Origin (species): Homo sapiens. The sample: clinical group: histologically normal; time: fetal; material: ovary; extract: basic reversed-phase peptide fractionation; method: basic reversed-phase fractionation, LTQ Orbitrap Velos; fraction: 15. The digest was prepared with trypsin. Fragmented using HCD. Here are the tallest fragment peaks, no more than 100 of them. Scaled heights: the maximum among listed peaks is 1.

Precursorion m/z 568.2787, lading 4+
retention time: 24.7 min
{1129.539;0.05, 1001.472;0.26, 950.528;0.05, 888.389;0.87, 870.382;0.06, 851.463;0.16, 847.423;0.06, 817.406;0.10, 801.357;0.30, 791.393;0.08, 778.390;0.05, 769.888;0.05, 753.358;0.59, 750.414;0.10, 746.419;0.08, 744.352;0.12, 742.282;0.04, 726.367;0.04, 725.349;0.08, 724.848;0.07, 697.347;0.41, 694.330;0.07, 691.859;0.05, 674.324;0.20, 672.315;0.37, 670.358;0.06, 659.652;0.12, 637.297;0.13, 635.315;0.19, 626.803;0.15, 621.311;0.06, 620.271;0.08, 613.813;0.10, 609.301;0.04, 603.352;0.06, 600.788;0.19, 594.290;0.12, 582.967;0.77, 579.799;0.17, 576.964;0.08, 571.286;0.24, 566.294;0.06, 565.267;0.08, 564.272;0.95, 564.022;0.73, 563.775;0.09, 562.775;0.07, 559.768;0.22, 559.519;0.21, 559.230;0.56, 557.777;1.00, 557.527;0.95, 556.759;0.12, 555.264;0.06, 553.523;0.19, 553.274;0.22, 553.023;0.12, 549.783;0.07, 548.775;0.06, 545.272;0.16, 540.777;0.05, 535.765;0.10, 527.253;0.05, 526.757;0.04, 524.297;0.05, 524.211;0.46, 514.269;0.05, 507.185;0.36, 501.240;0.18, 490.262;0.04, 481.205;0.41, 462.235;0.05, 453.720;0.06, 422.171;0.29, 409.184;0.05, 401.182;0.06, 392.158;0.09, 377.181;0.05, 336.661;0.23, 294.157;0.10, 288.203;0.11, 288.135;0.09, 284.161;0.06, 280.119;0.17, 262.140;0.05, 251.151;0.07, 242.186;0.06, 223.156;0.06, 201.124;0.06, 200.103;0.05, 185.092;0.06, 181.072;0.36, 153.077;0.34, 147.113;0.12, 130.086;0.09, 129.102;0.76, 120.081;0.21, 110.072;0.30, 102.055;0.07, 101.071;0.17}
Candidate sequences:
#1 (carb)-HLDDLKGTFAQLSELHC(cam)DK	secure
Modifications: carbamylation on the N-terminus and carbamidomethylation on C17
Calculated mass: 2269.0797 Da
Matched intensity: 68%
Bonds covered: 18 of 18
Observed mass: 2269.086 Da
Order taken from the database: none
Fragment annotation: 101.071 -> immonium Q; 102.055 -> immonium E; 110.072 -> immonium H; 120.081 -> immonium F; 129.102 -> y1-H2O+; 130.086 -> y1-NH3+; 147.113 -> y1+; 153.077 -> a1+; 181.072 -> b1+; 200.103 -> AQ internal; 201.124 -> LS internal; 223.156 -> LH-CO internal; 242.186 -> LK internal; 251.151 -> LH internal; 262.140 -> y2+; 280.119 -> y4++; 294.157 -> b2+; 336.661 -> y5++; 377.181 -> y9+++; 401.182 -> y6++; 409.184 -> b3+; 422.171 -> y3+; 453.720 -> b8-NH3++; 462.235 -> b8++; 501.240 -> y8++; 524.211 -> b4+; 526.757 -> b9-H2O++; 527.253 -> b9-NH3++; 535.765 -> b9++; 545.272 -> y14+++; 556.759 -> y9-NH3++; 559.230 -> y4+; 562.775 -> b10-NH3++; 563.775 -> parent-H2O++++; 564.022 -> parent-NH3++++; 564.272 -> parent-NH3++++ M+1; 565.267 -> y9++; 571.286 -> b10++; 582.967 -> y15+++; 600.788 -> y10++; 609.301 -> a5+; 621.311 -> y16+++; 626.803 -> b11-NH3++; 635.315 -> b11++; 637.297 -> b5+; 659.652 -> y17+++; 672.315 -> y5+; 674.324 -> y11++; 691.859 -> b12++; 697.347 -> y18+++; 724.848 -> y12++; 725.349 -> y12++ M+1; 726.367 -> b13-H2O++; 744.352 -> y13-H2O++; 753.358 -> y13++; 801.357 -> y6+; 817.406 -> y14++; 870.382 -> y7-H2O+; 888.389 -> y7+; 1001.472 -> y8+; 1129.539 -> y9+